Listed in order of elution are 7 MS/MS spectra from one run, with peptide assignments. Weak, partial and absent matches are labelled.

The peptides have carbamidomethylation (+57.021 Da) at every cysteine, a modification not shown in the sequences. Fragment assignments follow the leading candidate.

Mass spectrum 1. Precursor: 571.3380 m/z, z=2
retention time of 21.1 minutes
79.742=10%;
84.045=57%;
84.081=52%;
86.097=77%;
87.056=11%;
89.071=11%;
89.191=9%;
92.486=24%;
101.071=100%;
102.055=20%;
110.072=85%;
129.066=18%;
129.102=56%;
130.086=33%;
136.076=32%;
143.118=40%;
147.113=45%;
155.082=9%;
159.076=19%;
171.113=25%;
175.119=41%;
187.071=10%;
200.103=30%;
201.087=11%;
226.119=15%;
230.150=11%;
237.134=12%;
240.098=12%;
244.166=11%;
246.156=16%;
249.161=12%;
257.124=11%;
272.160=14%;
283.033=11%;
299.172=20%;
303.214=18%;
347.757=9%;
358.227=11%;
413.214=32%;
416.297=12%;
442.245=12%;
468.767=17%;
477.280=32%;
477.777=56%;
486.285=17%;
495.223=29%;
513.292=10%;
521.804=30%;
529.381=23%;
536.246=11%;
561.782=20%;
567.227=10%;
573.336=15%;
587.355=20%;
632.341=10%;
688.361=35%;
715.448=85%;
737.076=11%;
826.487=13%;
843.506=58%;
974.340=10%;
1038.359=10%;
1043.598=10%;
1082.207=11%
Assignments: 84.045 (imm(E-H2O)); 84.081 (imm(K-NH3)); 86.097 (imm(L/I)); 101.071 (imm(Q)); 102.055 (imm(E)); 129.102 (y1-H2O); 130.086 (y1-NH3); 143.118 (a2); 147.113 (y1); 171.113 (b2); 299.172 (b3); 303.214 (y2); 358.227 (y6^2); 416.297 (y3); 477.280 (y8-H2O^2); 477.777 (y8-NH3^2); 486.285 (y8^2); 513.292 (y9-NH3^2); 521.804 (y9^2); 529.381 (y4); 715.448 (y6); 843.506 (y7)
Proposed peptide: VAQQGELLRK, probability 99%

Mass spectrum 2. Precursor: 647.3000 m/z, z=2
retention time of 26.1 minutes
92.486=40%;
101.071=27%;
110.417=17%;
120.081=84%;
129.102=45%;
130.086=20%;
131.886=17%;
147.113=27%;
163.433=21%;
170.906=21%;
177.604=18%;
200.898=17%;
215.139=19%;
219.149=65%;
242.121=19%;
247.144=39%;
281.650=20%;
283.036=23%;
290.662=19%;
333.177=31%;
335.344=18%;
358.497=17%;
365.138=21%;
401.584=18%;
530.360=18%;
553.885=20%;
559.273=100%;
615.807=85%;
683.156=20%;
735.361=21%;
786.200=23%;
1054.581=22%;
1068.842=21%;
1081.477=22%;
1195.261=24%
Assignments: 101.071 (imm(Q)); 120.081 (imm(F)); 129.102 (y1-H2O); 130.086 (y1-NH3); 147.113 (y1); 219.149 (a2); 247.144 (b2); 333.177 (y3); 559.273 (y5)
Proposed peptide: VFSSQADPEGEK, probability 90%

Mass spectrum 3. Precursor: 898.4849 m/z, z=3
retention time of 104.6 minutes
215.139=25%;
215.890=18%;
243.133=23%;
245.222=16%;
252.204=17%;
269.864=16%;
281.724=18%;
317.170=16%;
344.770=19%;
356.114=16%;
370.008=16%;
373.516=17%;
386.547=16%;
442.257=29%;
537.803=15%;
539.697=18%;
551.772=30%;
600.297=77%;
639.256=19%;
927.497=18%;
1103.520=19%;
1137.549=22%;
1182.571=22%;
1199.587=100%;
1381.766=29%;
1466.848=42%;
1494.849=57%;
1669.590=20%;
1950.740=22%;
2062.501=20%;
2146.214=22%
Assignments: 215.139 (a2); 243.133 (b2); 551.772 (y10^2); 600.297 (y11^2); 1182.571 (y11-NH3); 1199.587 (y11); 1381.766 (b13); 1466.848 (a14); 1494.849 (b14)
Proposed peptide: LELGSDVRPTLTVLPPSSEELQQGK, probability 60%

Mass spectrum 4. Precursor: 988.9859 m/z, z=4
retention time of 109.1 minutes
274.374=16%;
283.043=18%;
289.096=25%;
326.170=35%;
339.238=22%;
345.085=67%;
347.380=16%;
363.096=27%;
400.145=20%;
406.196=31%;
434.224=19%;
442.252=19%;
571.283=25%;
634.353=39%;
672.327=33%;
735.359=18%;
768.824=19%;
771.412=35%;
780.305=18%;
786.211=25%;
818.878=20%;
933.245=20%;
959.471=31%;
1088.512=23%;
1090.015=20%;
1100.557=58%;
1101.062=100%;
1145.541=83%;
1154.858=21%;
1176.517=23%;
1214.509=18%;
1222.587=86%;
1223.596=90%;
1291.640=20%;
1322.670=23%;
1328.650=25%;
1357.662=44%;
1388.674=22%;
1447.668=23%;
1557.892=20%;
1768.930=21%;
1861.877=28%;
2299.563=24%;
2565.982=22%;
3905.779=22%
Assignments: 339.238 (internal-PLK); 406.196 (b3); 434.224 (y4); 571.283 (y5); 672.327 (y6); 959.471 (y9); 1088.512 (y10); 1100.557 (y20^2); 1101.062 (y20^2+i); 1145.541 (y11); 1222.587 (b12-H2O); 1223.596 (b12-H2O+i); 1291.640 (y24-NH3^2); 1328.650 (y25^2); 1861.877 (y17)
Proposed peptide: IEYASAFSQTAAGGQGDVPLKPEEFTIGESTVTHTEGK, probability 90%

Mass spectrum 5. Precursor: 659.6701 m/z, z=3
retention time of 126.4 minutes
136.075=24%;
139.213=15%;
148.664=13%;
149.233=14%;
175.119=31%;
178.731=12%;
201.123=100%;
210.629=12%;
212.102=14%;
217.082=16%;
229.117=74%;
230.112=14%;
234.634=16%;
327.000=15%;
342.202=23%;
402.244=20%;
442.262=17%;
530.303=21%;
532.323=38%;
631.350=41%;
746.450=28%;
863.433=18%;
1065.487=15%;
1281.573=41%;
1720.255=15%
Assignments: 175.119 (y1); 201.123 (a2); 212.102 (internal-TQ-H2O); 217.082 (internal-SE); 229.117 (b2); 230.112 (internal-TQ); 342.202 (b3); 402.244 (y3); 530.303 (y4); 631.350 (y5); 863.433 (y7); 1065.487 (y9); 1281.573 (y11)
Proposed peptide: DILLAAVSEDSTMTQINR, probability 99%

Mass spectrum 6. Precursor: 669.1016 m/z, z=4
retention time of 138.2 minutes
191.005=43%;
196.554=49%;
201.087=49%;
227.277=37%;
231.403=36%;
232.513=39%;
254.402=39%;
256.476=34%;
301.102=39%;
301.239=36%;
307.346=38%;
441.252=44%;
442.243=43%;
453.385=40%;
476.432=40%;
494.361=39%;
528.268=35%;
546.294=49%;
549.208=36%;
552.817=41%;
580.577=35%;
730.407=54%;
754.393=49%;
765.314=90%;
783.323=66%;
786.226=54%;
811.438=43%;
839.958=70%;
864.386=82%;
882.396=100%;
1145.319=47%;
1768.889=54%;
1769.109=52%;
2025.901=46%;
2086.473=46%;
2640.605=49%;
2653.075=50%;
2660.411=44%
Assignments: 730.407 (y7); 765.314 (b7-H2O); 783.323 (b7); 811.438 (y16^2); 839.958 (y17^2); 864.386 (b8-H2O); 882.396 (b8)
Proposed peptide: TNDDHVTVIGAGVTLHEALAAAEQLK, probability 60%

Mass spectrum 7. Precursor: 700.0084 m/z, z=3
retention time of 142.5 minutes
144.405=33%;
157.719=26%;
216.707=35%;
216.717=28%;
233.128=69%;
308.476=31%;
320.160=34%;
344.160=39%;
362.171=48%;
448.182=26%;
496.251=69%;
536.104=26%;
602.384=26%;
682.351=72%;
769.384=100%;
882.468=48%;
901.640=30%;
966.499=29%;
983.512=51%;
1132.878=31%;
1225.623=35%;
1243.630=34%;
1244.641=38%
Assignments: 320.160 (internal-GYV); 344.160 (internal-PYT-H2O); 362.171 (internal-PYT); 496.251 (y4); 682.351 (y6); 769.384 (y7); 882.468 (y8); 983.512 (y9); 1225.623 (y11-H2O); 1243.630 (y11); 1244.641 (y11+i)
Proposed peptide: SADGYVYVPYTLSSVFSSR, probability 90%

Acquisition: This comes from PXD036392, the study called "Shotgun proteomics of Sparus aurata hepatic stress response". In terms of species, the sample is from Sparus aurata. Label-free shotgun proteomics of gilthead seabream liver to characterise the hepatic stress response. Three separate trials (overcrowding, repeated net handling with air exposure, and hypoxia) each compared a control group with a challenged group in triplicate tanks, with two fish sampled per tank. Sample details: material: liver; trial: overcrowding; time: 54 days. Protease used: trypsin. Run on Q Exactive.